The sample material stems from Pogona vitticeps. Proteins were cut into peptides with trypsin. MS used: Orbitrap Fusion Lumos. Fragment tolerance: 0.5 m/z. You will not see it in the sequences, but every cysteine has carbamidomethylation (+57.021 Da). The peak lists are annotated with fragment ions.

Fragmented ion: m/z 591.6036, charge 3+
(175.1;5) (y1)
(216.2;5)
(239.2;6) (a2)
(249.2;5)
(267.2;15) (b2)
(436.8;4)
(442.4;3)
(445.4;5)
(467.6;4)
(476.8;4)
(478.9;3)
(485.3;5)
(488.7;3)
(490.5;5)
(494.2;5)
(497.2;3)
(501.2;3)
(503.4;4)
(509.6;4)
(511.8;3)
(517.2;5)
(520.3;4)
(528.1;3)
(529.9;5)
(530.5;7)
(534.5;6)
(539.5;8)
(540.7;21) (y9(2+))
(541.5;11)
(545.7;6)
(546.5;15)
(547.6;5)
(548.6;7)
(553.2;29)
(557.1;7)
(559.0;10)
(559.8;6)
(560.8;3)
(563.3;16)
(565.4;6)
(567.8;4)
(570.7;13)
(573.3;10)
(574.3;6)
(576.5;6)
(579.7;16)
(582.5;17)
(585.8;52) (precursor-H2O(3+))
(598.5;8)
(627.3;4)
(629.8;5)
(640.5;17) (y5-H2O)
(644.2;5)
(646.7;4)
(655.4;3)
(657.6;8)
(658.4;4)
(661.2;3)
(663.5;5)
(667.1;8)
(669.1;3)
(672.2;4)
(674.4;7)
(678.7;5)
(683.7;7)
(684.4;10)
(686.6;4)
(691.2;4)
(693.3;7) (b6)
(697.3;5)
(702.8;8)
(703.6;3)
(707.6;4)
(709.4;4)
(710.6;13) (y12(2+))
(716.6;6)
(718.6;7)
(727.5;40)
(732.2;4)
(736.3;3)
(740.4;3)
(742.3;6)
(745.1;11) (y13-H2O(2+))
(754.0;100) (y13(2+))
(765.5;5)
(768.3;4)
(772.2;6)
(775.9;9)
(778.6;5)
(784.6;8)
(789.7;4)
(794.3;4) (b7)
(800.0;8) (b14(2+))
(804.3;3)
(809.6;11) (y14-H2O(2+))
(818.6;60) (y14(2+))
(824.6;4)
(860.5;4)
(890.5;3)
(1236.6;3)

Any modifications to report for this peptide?
None.

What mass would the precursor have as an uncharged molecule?
1771.789 Da, i.e. (m/z − 1.00728) × 3.

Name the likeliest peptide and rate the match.
HESSHDTASYPRTER
Estimated confidence: 99%

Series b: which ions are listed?
b2, b6, b7 and b14.

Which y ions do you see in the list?
y1, y9, y12, y13 and y14.

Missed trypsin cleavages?
1 found, after R12.

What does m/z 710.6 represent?
The ion y12(2+) accounts for m/z 710.6: the last 12 residues (SHDTASYPRTER), charge 2+.